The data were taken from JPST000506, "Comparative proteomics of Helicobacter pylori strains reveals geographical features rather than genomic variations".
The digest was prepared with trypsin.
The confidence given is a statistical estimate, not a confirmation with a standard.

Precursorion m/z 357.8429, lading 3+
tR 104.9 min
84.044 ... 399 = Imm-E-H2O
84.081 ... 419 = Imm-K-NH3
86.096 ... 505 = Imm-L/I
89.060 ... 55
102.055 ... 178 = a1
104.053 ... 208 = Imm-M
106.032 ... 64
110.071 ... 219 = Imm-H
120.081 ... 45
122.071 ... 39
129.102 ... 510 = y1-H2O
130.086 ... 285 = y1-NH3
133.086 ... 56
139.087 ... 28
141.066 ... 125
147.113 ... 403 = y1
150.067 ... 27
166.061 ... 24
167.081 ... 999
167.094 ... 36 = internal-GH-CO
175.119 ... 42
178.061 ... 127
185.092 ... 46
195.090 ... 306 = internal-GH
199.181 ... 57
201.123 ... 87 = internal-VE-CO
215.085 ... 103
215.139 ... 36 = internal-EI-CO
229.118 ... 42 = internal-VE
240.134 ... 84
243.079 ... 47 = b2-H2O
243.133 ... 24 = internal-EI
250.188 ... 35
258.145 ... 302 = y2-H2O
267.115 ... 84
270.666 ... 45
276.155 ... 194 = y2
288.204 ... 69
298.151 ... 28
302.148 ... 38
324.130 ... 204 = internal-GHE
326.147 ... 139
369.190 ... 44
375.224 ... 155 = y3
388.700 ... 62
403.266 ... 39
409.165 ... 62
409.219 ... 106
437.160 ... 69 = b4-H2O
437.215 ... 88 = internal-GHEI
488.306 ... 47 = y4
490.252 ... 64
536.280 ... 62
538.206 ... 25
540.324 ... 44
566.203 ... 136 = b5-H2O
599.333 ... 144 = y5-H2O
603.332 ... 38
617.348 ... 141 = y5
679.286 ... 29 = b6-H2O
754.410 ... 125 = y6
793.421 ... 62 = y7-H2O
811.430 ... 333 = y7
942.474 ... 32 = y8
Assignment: EMGHEIVEK
Estimated probability: 99%
Alternative assignments: nothing close
Modifications: none
Formula: C45H74N12O16S
Calculated monoisotopic mass: 1070.5066 Da
Mass error: +0.2 ppm
Share of listed intensity explained: 66%
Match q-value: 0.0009
Organism: Helicobacter pylori